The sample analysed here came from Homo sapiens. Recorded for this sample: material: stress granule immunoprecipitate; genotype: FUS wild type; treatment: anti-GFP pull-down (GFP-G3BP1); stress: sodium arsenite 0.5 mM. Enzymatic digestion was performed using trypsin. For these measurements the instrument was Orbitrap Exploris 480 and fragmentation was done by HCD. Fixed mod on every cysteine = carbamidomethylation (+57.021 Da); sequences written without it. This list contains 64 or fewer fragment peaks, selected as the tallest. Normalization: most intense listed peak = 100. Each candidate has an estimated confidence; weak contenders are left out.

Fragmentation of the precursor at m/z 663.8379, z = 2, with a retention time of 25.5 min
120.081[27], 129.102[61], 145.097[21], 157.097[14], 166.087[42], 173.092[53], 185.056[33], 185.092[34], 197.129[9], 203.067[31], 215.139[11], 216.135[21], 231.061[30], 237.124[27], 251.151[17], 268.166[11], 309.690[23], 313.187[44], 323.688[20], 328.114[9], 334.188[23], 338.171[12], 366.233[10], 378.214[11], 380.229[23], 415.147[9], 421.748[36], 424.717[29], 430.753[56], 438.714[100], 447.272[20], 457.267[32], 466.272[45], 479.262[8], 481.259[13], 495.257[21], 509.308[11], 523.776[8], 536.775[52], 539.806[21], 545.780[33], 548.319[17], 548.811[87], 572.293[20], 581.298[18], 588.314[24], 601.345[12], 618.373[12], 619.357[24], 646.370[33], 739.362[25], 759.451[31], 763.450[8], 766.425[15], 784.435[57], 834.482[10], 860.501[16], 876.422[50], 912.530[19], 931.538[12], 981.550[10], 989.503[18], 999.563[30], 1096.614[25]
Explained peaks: F immonium 120.08, TA-CO internal 145.10, PS-CO internal 157.10, y1 166.09, TA internal 173.09, PS internal 185.09, PV internal 197.13, a2 203.07, LT internal 215.14, SK internal 216.14, b2 231.06, y2 237.12, HL internal 251.15, PSK internal 313.19, b3 328.11, PVH internal 334.19, y3 338.17, b4 415.15, b8²⁺ 438.71, PVHL internal 447.27, b9²⁺ 495.26, PSKPV internal 509.31, b10-H2O²⁺ 536.78, y10-H2O²⁺ 539.81, b10²⁺ 545.78, PVHLT internal 548.32, y10²⁺ 548.81, b11-H2O²⁺ 572.29, b11²⁺ 581.30, y5 588.31, PVHLTA internal 619.36, PSKPVH internal 646.37, b7 739.36, y7-H2O 766.43, y7 784.44, b8 876.42, y8 912.53, y9-H2O 981.55, b9 989.50, y9 999.56, y10 1096.61
Candidates, best first:
* DDPSKPVHLTAF (99%)
Modified residues: none | Formula: C60H91N15O19 | Mass error: -0.2 ppm | Bonds covered: 9 of 11 | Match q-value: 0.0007 | From protein: Large ribosomal subunit protein uL3 (RPL3, P39023) | Peptide ends: one end was not made by the enzyme | Order taken from the database: P6-V7